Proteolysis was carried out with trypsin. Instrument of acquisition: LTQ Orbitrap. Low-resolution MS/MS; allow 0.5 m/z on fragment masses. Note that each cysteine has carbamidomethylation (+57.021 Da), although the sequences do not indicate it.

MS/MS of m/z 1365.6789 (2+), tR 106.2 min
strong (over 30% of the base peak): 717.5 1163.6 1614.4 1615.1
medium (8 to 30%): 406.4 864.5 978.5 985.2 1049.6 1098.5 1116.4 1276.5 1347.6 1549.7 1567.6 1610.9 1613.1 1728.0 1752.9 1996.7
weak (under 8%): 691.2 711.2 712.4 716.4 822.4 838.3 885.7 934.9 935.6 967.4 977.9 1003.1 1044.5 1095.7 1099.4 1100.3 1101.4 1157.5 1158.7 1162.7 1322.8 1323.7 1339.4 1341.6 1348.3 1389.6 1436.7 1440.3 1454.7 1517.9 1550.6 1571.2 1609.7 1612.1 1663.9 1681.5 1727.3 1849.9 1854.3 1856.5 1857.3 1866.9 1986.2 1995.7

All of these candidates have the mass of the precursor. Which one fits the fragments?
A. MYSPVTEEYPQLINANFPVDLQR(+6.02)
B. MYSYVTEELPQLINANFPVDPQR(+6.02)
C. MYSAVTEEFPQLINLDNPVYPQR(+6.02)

B, namely MYSYVTEELPQLINANFPVDPQR(+6.02). For the b and y ions, the match counts are 1 for A, 22 for B and 1 for C.

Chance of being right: 99%
Ion assignments: y3+ (406.4), y6+ (717.5), y7+ (864.5), y8+ (978.5), y9+ (1049.6), b9-H2O+ (1098.5), b9-H2O+ 13C (1099.4), b9+ (1116.4), y10+ (1163.6), y11+ (1276.5), b11+ (1341.6), y12+ (1389.6), b12-H2O+ (1436.7), b12+ (1454.7), y13+ (1517.9), b13-H2O+ (1549.7), b13+ (1567.6), y14+ (1615.1), b14-H2O+ (1663.9), y15+ (1728.0), b15+ (1752.9), b16-NH3+ (1849.9), b16+ (1866.9), y17+ (1986.2)